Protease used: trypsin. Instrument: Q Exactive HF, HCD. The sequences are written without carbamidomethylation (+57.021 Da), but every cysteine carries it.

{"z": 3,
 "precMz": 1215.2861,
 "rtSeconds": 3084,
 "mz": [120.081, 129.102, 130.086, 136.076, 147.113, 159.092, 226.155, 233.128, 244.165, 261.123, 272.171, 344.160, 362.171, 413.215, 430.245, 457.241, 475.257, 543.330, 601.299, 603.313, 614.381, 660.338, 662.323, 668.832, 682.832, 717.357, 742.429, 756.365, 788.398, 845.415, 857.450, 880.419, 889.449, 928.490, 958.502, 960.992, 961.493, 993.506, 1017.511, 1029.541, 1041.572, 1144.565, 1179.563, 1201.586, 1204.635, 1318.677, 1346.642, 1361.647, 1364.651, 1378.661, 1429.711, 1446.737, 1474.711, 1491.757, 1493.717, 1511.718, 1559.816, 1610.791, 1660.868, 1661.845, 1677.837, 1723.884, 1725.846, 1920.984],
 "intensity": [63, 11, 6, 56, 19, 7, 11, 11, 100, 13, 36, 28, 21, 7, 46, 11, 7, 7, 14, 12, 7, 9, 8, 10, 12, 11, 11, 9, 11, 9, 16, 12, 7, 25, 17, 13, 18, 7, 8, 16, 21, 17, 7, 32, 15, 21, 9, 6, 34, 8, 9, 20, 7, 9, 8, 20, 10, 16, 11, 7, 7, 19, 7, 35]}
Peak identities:
147.11  y1
244.17  y2
430.25  y3
543.33  y4
272.17  y4^2
742.43  y6
857.45  y7
928.49  y8
1041.57  y9
1204.64  y10
1318.68  y11
1446.74  y12
1559.82  y13
1660.87  y14
1920.98  y16
960.99  y16^2
660.34  b7
788.40  b8
845.42  b9
958.50  b10
1029.54  b11
1144.57  b12
1201.59  b13
1364.65  b14
1511.72  b15
1610.79  b16
1723.88  b17
129.10  y1-18
130.09  y1-17
226.16  y2-18
413.22  y3-17
1429.71  y12-17
1346.64  b14-18
1493.72  b15-18
233.13  int PY-28
261.12  int PY
344.16  int PYT-18
362.17  int PYT
457.24  int TIQN
475.26  int LPYT
603.31  int PYTIQ
717.36  int PYTIQN
120.08  Imm-F
136.08  Imm-Y
159.09  Imm-W
961.49  y16^2+i
Ranking:
1. LGASALM[Oxidation]QGLADGYFVLPYTIQNYLADQALWPK | firm, 99%
Modifications: oxidation on M7
Theoretical neutral mass: 3642.8432 Da
Intensity explained: 86%
Bond coverage: 24 of 32
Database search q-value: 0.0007
Residues whose order the peaks leave open: L1-M7, P18-Y19, Q28-A29